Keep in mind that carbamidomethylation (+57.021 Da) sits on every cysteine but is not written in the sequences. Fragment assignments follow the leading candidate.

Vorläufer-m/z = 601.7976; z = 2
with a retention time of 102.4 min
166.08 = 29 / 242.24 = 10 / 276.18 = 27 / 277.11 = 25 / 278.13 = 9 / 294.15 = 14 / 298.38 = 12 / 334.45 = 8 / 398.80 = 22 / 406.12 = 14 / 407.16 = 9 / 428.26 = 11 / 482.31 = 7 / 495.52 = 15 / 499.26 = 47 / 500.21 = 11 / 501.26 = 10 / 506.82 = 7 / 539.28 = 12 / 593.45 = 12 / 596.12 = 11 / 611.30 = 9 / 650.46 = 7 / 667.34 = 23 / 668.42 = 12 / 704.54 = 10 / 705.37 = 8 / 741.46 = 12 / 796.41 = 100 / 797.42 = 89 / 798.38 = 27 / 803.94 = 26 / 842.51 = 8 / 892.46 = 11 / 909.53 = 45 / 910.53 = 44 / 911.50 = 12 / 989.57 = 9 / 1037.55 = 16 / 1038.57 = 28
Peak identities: y1 +F at 166.08; y2 +Q at 294.15; b5 at 499.26; b7 +PA at 667.34; b8 +E at 796.41; b9 +I at 909.53; b10 +Q at 1037.55; y2-H2O at 276.18; b5-NH3 at 482.31; b7-NH3 at 650.46; b9-NH3 at 892.46; b5 iso1 at 500.21; b7 iso1 at 668.42
Candidate: APAMQPAEIQF, 0.99
Elemental formula: C54H83N13O16S
Matched intensity: 43%
Bonds covered: 5 of 10
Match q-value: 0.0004
Protein: Ribosomal RNA processing protein 1 homolog B (RRP1B, Q14684)
Protein's organism: Homo sapiens
Measured neutral mass: 1201.581 Da
Cleavage: one end was not made by the enzyme
Stretches of unproven order: A1-Q5, P6-A7

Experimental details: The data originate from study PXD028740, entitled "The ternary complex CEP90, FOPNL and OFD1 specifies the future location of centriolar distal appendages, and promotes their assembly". The biological source of the sample is Homo sapiens. Conditions of this sample: strain: HEK293 Flp-In T-REx; material: centrosome-nucleus complexes; extract: streptavidin pull-down (BioID). The enzyme used for digestion was trypsin. Instrument: Orbitrap Fusion (fragmentation by CID). Fragment tolerance: 0.5 m/z.